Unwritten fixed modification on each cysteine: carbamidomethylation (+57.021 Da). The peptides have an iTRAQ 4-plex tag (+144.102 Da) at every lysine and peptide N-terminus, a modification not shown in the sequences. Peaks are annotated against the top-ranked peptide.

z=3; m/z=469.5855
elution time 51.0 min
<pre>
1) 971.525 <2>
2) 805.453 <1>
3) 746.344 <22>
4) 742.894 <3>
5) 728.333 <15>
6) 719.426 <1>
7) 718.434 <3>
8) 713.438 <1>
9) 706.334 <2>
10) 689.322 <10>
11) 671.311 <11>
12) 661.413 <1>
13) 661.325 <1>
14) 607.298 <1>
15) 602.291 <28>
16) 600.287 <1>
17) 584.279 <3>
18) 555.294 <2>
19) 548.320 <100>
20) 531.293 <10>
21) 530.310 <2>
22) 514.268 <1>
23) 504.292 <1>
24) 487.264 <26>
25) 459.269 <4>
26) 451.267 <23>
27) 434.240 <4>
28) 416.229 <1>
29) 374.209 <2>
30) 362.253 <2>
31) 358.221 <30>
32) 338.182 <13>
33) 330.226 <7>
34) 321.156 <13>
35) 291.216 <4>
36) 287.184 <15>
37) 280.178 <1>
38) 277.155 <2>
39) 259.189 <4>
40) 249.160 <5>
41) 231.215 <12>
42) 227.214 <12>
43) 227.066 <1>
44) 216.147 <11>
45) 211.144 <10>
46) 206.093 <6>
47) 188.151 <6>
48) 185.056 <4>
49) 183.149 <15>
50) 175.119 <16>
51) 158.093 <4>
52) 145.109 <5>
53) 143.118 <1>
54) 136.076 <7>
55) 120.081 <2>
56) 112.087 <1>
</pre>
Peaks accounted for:
175.119	y1 +R
338.182	y2 +Y
451.267	y3 +L
548.320	y4 +P
805.453	y7 +SGL
216.147	b1 +A
287.184	b2 +A
358.221	b3 +A
487.264	b4 +E
602.291	b5 +D
689.322	b6 +S
746.344	b7 +G
158.093	y1-NH3
321.156	y2-NH3
434.240	y3-NH3
530.310	y4-H2O
531.293	y4-NH3
584.279	b5-H2O
671.311	b6-H2O
728.333	b7-H2O
188.151	a1
259.189	a2
330.226	a3
459.269	a4
661.325	a6
183.149	int. LP-CO
211.144	int. LP
249.160	int. LY-CO
277.155	int. LY
374.209	int. PLY
112.087	immonium R-NH3
136.076	immonium Y
145.109	whole tag
Candidate sequences:
  AAAEDSGLPLYR - 99%
Elemental formula: C59[13C]3H99N16[15N]O20; Monoisotopic mass: 1405.7323 Da; Precursor error: +1.7 ppm; Share of listed intensity explained: 87%; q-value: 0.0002; Protein match: Enolase (eno, Q5F8Z2); Location: 121-132; Organism: Neisseria gonorrhoeae; Residues the ladder does not order: none

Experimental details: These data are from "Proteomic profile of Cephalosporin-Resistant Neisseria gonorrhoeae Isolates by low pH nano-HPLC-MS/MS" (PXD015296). The material is from Neisseria gonorrhoeae. Sample details: material: cells; medium: GC agar; time: 20 h growth; extract: whole-cell lysate, tryptic peptides; itraq channels: reference strain ATCC 49226 (114) and three cephalosporin-resistant clinical isolates (115, 116, 117). Proteins were cut into peptides with trypsin. Spectra were acquired on Q Exactive.